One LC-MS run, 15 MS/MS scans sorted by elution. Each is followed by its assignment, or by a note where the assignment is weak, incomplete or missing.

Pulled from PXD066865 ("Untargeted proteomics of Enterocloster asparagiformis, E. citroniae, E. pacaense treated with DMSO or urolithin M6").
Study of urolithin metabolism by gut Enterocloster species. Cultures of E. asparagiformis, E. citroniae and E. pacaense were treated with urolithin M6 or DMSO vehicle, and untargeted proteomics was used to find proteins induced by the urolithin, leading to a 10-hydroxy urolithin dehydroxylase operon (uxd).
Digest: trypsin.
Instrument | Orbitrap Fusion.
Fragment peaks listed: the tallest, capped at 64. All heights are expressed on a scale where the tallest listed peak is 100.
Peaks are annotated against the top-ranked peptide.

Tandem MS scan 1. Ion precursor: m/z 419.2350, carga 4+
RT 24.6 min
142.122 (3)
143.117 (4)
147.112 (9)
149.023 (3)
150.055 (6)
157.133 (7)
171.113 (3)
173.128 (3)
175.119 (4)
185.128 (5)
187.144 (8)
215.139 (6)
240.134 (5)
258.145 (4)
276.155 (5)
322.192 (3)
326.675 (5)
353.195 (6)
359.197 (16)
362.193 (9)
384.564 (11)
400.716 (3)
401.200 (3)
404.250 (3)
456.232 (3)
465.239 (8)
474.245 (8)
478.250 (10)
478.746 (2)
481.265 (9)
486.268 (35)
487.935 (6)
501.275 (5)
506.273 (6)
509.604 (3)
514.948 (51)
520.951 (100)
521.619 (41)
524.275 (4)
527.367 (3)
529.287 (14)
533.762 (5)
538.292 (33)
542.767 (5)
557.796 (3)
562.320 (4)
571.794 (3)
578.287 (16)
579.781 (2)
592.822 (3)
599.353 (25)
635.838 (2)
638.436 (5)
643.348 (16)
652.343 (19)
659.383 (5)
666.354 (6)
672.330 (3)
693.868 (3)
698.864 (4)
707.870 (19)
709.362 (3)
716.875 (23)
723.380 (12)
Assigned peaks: -
Matches: none found
Precursor neutral mass: 1672.911 Da

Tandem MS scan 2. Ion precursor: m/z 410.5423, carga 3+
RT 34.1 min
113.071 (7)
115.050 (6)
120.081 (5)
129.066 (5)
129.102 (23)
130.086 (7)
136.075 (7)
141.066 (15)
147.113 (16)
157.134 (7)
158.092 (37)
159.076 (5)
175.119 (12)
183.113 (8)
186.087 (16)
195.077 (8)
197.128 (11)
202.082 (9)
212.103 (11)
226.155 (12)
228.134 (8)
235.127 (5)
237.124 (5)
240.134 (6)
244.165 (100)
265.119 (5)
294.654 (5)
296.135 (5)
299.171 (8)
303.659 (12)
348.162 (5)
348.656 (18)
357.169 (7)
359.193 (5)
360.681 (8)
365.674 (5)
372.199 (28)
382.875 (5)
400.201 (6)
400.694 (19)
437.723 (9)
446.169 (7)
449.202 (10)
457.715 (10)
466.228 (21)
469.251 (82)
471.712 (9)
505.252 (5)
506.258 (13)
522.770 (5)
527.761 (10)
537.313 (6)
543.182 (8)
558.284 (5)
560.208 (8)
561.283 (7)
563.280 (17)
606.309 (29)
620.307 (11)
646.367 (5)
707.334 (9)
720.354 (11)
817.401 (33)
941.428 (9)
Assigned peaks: -
Matches: no reliable match
Precursor neutral mass: 1228.605 Da
Some peaks fit a peptide that may have been co-isolated: GGSNFDPK/2 at m/z 411.19, with b2 115.050, y1 147.113, b3 202.082, y2 244.165, y3 359.193, y4 506.258, y5 620.307, y6 707.334

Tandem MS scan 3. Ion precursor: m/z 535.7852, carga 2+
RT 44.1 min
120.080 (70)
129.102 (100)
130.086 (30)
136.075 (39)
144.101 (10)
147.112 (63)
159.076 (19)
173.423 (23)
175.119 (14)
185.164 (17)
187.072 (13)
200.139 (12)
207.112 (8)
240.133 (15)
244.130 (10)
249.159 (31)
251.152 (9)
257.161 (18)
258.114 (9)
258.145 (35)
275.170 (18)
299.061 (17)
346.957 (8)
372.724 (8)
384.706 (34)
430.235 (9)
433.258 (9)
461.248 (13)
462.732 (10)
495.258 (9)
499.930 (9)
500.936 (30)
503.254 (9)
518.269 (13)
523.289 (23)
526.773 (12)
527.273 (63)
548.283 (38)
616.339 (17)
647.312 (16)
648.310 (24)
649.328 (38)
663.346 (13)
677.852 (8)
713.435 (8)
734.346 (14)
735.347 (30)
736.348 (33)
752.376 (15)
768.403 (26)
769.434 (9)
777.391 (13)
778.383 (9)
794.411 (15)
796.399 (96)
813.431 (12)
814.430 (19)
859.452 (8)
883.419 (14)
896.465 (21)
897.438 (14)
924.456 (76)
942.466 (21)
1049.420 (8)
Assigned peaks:
y1 +K 147.112
y2 +Q 275.170
y4 +TF 523.289
y6 +RD 794.411
b3 +YIR 433.258
b4 +D 548.283
b5 +T 649.328
b6 +F 796.399
b7 +Q 924.456
b7++ 462.732
y1-H2O 129.102
y1-NH3 130.086
y2-H2O 257.161
y2-NH3 258.145
y6-NH3 777.391
b6-H2O 778.383
a2 249.159
a6 768.403
a7 896.465
precursor-H2O++ 526.773
precursor-NH3++ 527.273
Imm-F 120.080
Imm-Y 136.075
Matches:
  YIRDTFQK (90%)
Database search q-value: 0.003; Precursor neutral mass: 1069.556 Da

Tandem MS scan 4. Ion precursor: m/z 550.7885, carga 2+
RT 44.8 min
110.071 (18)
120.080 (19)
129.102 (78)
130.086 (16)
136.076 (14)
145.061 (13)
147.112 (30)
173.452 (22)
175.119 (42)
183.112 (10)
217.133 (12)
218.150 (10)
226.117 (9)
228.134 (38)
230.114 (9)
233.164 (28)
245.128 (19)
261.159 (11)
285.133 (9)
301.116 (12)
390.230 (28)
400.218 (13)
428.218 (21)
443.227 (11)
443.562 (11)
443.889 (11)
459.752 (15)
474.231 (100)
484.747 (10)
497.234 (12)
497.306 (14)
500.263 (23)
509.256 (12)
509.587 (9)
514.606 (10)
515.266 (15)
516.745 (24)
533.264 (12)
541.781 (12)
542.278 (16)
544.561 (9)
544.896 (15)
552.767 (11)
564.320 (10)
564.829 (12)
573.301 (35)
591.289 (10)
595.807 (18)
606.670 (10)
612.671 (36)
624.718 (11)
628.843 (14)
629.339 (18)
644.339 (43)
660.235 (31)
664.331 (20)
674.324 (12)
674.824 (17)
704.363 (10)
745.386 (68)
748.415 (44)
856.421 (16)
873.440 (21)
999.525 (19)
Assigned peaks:
y1 +R 175.119
y4 +PSD 474.231
y5 +V 573.301
y6 +A 644.339
y7 +T 745.386
y8 +Q 873.440
b3 +GAV 228.134
y8-NH3 856.421
y8-H2O++ 428.218
precursor-H2O++ 541.781
precursor-NH3++ 542.278
int. AVQT 400.218
Matches:
  GAVQTAVPSDR (98%)
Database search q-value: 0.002; Precursor neutral mass: 1099.562 Da

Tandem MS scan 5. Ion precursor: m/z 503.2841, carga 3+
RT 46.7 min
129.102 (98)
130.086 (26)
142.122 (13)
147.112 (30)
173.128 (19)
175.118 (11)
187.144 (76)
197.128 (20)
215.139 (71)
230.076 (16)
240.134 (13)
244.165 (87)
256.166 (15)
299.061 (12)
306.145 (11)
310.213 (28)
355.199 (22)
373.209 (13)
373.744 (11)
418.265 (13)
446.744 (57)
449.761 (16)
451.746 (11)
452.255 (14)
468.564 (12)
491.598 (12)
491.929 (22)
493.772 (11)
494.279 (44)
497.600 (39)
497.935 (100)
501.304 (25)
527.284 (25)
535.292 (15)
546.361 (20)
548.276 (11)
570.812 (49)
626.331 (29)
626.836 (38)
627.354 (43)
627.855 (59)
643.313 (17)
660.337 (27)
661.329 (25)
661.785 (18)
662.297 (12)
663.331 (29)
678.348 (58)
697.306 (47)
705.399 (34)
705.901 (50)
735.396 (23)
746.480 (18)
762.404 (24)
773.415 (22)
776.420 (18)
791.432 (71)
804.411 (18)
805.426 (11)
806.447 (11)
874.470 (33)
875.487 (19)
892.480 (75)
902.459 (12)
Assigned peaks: -
Matches: unknown
Precursor neutral mass: 1506.830 Da

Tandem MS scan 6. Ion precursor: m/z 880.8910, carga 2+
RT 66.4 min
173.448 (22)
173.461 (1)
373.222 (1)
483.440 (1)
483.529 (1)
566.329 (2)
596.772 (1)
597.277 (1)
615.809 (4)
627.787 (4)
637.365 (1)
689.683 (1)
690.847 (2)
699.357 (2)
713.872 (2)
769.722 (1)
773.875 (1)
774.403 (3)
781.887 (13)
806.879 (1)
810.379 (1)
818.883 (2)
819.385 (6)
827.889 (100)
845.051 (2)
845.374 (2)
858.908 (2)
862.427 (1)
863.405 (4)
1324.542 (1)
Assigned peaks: -
Matches: unassigned
Precursor neutral mass: 1759.767 Da

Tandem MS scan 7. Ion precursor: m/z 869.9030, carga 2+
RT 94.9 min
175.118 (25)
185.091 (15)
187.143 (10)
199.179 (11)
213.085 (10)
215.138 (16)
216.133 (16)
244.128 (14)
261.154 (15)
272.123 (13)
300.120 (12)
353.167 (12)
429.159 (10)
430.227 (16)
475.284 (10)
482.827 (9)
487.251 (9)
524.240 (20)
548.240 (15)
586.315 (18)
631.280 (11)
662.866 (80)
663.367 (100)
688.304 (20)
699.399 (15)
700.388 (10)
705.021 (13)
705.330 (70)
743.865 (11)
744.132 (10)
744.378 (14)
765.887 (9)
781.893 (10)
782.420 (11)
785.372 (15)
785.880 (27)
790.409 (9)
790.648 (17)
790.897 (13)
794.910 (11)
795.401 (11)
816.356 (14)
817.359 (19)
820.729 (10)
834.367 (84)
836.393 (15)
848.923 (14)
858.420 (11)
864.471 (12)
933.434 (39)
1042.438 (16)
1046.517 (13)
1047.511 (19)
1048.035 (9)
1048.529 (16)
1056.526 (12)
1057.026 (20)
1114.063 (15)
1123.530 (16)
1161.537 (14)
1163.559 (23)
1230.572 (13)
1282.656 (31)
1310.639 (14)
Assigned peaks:
y2 +NK 261.154
y4 +TI 475.284
y11 1310.639
b2 +SP 185.091
b3 +D 300.120
b4 +E 429.159
y2-NH3 244.128
a3 272.123
Matches:
  SPDEFDEETLTTINK (90%)
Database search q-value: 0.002; Precursor neutral mass: 1737.791 Da

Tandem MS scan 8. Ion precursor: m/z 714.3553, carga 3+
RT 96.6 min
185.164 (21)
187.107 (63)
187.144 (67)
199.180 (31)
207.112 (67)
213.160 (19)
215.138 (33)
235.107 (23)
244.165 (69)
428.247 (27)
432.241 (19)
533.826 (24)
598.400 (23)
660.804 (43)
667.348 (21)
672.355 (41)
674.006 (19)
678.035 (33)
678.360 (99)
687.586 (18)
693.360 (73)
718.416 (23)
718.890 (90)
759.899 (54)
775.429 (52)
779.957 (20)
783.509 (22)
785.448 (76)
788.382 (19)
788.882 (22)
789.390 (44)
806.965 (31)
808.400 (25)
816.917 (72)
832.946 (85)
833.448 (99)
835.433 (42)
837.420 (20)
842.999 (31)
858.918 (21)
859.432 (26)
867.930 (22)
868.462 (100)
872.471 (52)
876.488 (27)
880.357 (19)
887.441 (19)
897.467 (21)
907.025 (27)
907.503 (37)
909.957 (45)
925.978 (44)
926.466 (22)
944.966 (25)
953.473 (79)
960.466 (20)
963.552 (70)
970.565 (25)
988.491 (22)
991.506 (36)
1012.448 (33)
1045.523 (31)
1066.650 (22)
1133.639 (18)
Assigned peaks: -
Matches: none found
Precursor neutral mass: 2140.044 Da

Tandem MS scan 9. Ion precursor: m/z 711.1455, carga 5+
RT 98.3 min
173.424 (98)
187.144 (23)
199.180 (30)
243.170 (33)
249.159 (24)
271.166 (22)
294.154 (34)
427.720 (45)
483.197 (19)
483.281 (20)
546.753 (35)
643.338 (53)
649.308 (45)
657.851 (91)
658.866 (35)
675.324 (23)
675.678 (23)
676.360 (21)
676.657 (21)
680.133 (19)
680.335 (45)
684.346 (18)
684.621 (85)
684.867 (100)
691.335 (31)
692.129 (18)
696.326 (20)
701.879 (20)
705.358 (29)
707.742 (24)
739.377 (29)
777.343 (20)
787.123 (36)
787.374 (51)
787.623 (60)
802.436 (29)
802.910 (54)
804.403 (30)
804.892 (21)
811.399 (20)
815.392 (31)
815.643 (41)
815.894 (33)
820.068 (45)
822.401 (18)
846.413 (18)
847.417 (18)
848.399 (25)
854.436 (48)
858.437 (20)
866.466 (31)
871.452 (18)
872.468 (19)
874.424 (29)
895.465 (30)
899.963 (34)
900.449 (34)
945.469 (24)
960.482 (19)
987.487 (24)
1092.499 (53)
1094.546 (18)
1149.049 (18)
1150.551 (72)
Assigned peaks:
y5 643.338
y7 +PN 854.436
y7++ 427.720
y15+++ 649.308
b3 +VGH 294.154
b13++ 739.377
precursor-NH3^5 707.742
Matches:
  VGHIGLYRDEVTHEPHEYYC[+58.0055]KLPNPIEER (60%)
Precursor neutral mass: 3550.691 Da

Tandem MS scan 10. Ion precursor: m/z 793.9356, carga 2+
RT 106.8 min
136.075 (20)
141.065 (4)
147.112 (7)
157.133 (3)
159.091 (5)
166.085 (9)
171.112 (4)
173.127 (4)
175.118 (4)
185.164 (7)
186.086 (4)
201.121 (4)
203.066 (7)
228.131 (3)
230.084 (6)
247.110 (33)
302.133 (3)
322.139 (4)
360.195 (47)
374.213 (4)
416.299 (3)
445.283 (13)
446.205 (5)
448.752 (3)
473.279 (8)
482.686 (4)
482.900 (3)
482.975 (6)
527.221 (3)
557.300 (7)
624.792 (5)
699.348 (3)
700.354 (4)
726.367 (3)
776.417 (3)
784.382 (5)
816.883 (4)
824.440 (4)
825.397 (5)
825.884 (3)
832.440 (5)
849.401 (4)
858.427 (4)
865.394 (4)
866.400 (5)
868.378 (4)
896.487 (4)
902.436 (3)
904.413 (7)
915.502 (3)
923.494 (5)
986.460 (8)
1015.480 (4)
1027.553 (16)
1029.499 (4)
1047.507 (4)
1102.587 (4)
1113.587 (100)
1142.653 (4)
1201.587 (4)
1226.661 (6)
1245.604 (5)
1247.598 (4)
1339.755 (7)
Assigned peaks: -
Matches: unknown
Precursor neutral mass: 1585.857 Da

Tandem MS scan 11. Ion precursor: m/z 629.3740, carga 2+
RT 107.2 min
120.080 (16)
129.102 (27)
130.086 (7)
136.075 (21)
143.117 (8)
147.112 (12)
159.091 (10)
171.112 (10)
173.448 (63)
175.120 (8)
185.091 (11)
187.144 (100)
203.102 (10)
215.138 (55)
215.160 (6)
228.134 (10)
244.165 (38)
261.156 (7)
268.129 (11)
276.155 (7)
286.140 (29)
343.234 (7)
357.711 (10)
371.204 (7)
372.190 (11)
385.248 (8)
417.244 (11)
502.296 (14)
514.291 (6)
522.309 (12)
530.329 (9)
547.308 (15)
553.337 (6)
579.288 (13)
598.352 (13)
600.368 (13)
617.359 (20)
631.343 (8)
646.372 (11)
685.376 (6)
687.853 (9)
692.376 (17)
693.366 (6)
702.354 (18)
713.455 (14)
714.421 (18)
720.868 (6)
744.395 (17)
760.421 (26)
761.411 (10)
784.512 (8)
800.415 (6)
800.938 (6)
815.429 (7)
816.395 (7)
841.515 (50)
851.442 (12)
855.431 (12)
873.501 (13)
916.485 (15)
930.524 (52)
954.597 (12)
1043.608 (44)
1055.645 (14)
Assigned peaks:
y1 +K 147.112
y2 +E 276.155
y5 +SAL 547.308
y6 +V 646.372
y7 +N 760.421
y8 +I 873.501
y9 +G 930.524
y10 +I 1043.608
y10++ 522.309
b2 +TI 215.138
b4 +IG 385.248
y1-H2O 129.102
y1-NH3 130.086
a2 187.144
int. NVSA 372.190
Matches:
  TIIGINVSALEK (98%)
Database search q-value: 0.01; Precursor neutral mass: 1256.733 Da
Probably co-isolated: TTTLGAISGLVPK/2 at m/z 629.37, with b2 203.102, y2 244.165, y3 343.234, y6 600.368, y7 713.455, y9 841.515, y10 954.597, y11 1055.645

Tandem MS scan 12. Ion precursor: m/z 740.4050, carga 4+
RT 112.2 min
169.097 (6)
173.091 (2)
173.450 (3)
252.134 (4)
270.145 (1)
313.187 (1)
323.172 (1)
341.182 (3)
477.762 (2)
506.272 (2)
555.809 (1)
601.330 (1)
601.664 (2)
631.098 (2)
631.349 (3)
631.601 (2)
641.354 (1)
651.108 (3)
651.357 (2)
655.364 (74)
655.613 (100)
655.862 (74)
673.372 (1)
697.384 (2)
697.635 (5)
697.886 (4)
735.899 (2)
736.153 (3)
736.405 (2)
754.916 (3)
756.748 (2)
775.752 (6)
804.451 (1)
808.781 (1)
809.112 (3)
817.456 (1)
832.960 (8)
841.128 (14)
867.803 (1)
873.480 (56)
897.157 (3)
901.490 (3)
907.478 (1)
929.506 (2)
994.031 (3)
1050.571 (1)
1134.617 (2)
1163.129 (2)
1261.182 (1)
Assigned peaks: -
Matches: unknown
Precursor neutral mass: 2957.591 Da

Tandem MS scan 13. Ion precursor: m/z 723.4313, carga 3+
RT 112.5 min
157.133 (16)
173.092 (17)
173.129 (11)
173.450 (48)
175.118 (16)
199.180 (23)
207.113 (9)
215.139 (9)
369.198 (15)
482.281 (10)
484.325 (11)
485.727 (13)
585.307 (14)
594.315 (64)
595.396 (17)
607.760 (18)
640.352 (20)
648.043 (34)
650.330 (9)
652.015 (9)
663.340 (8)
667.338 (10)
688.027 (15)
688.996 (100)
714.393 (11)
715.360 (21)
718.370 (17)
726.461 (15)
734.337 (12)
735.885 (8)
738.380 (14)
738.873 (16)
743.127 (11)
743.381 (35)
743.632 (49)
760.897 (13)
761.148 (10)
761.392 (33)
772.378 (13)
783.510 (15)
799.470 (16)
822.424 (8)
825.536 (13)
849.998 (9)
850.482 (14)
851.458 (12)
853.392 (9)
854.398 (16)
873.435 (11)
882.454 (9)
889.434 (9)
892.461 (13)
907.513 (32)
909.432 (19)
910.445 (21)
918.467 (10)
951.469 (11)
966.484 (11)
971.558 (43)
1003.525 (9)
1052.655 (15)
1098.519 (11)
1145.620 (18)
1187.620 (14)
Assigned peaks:
y1 +R 175.118
y4 +PLV 484.325
y6 +NK 726.461
y7 +V 825.536
y9 +NL 1052.655
y14++ 799.470
y15++ +T 849.998
y16++ +D 907.513
y17++ +K 971.558
y17+++ 648.043
y5-NH3 595.396
a2 199.180
Matches:
  IIKDTGEFVINLVNKPLVR (99%)
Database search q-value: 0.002; Precursor neutral mass: 2167.272 Da

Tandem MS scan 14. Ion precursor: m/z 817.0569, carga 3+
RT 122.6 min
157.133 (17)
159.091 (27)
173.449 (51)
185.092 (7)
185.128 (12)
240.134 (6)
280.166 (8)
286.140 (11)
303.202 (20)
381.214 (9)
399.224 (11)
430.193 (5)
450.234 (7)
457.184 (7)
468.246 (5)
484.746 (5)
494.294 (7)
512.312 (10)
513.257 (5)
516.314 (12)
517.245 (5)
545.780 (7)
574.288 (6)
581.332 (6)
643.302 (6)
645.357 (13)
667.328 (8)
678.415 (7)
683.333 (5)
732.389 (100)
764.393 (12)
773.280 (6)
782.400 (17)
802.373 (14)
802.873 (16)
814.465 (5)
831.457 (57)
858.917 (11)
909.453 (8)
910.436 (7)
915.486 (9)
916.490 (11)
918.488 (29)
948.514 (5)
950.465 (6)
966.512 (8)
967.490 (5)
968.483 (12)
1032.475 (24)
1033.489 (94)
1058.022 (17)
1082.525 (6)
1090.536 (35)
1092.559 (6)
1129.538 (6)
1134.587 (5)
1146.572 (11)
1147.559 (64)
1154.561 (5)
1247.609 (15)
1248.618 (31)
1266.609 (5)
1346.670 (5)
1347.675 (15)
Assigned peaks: -
Matches: no reliable match
Precursor neutral mass: 2448.149 Da

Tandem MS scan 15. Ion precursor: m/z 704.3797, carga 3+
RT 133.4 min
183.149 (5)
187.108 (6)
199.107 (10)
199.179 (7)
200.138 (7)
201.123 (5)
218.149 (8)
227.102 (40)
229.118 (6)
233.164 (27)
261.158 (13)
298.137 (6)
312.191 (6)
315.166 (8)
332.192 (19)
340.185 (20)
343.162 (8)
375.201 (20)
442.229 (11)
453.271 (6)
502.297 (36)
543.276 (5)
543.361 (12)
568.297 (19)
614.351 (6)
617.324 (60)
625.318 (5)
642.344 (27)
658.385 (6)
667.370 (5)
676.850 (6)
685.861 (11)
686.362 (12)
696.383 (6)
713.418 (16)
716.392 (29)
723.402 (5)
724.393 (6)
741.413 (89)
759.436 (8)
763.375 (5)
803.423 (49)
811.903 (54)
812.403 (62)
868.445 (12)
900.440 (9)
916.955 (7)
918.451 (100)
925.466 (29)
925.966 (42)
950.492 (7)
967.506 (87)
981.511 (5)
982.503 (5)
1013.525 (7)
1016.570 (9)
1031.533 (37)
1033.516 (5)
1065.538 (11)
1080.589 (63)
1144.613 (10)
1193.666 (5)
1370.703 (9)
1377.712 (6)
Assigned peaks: -
Matches: unidentified
Precursor neutral mass: 2110.117 Da